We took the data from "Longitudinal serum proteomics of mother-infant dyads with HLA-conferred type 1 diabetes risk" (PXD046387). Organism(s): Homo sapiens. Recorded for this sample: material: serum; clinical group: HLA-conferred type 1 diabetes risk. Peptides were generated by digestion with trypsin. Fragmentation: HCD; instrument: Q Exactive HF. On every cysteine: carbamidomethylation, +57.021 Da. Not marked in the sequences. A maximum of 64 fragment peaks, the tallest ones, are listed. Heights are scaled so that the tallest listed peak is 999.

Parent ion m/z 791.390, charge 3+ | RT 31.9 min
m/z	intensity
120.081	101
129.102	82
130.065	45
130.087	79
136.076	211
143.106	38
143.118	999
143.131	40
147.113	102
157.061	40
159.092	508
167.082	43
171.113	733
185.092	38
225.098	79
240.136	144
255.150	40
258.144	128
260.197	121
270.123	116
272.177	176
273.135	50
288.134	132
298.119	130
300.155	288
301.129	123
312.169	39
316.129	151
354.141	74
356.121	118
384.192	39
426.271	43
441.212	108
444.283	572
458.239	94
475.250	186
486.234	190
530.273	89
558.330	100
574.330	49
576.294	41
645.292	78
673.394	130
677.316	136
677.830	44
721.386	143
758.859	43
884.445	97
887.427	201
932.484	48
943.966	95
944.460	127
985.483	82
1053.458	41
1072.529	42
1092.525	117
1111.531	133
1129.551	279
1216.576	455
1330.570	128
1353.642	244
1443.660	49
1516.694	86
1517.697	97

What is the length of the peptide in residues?
Length: 21 residues.

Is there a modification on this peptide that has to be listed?
No.

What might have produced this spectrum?
GLEWIGSIYHSGSTYYNPSLK
Conf.: 99%

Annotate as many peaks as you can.
129.102 is y1-H2O; 130.087 is y1-NH3; 136.076 is imm(Y); 143.118 is a2; 147.113 is y1; 159.092 is imm(W); 167.082 is int. PS-H2O; 171.113 is b2; 185.092 is int. PS; 225.098 is int. HS; 240.136 is int. IGS-H2O; 258.144 is int. IGS; 260.197 is y2; 273.135 is int. YH-CO; 288.134 is int. EW-CO; 298.119 is int. EW-H2O; 300.155 is b3; 301.129 is int. YH; 316.129 is int. EW; 426.271 is y4-H2O; 444.283 is y4; 458.239 is a4; 486.234 is b4; 558.330 is y5; 677.316 is y12^2; 721.386 is y6; 758.859 is y13^2; 884.445 is y7; 887.427 is y16^2; 943.966 is y17^2; 944.460 is y17^2 isotope; 985.483 is y8; 1072.529 is y9; 1092.525 is y19-H2O^2; 1111.531 is y10-H2O; 1129.551 is y10; 1216.576 is y11; 1353.642 is y12; 1516.694 is y13; 1517.697 is y13 isotope

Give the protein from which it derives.
Immunoglobulin heavy variable 4-38-2 (IGHV4-38-2, P0DP08), residues 64 to 84.

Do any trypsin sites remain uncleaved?
No missed cleavages.

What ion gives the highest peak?
Assignment for m/z 143.118: a2, i.e. the first 2 residues (GL), charge 1+, minus CO.